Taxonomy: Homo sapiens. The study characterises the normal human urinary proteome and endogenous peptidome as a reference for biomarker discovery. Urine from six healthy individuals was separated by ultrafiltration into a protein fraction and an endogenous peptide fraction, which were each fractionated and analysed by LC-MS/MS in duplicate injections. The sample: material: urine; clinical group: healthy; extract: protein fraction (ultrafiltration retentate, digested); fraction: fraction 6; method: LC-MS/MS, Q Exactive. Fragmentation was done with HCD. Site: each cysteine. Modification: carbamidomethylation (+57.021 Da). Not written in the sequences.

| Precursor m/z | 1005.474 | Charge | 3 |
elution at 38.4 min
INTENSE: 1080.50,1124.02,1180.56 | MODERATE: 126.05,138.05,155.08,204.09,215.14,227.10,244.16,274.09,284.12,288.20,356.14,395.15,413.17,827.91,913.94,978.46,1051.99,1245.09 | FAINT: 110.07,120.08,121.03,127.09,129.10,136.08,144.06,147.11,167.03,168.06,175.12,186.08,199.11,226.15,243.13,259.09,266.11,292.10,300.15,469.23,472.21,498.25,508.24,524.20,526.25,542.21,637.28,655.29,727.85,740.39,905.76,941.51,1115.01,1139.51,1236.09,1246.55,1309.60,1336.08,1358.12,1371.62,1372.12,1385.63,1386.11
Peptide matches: {"LEGPEEISGFEGDTVSLQCTYREELR": "firm, 99%"}
Calculated monoisotopic mass: 3013.3975 Da | Backbone bonds with an ion: 14 of 25 | Species: Homo sapiens | Residues whose order the peaks leave open: L1-E2, G12-D13, T14-V15, S16-E24
Matched peaks:
m/z 120.08: immonium F
m/z 127.09: internal GP-CO
m/z 136.08: immonium Y
m/z 155.08: internal GP
m/z 175.12: y1
m/z 199.11: internal PE-CO
m/z 215.14: a2
m/z 227.10: internal PE
m/z 243.13: b2
m/z 259.09: internal EE
m/z 266.11: internal EGP-H2O
m/z 284.12: internal EGP
m/z 288.20: y2
m/z 300.15: b3
m/z 356.14: internal PEE
m/z 413.17: internal EGPE
m/z 469.23: internal PEEI
m/z 498.25: a5
m/z 508.24: b5-H2O
m/z 526.25: b5
m/z 637.28: b6-H2O
m/z 655.29: b6
m/z 727.85: y11++
m/z 827.91: y13++
m/z 905.76: y23+++
m/z 913.94: y15++
m/z 978.46: y16++
m/z 1051.99: y17++
m/z 1080.50: y18++
m/z 1115.01: y19-H2O++
m/z 1124.02: y19++
m/z 1180.56: y20++
m/z 1236.09: y21-H2O++
m/z 1245.09: y21++
m/z 1309.60: y22++
m/z 1358.12: y23++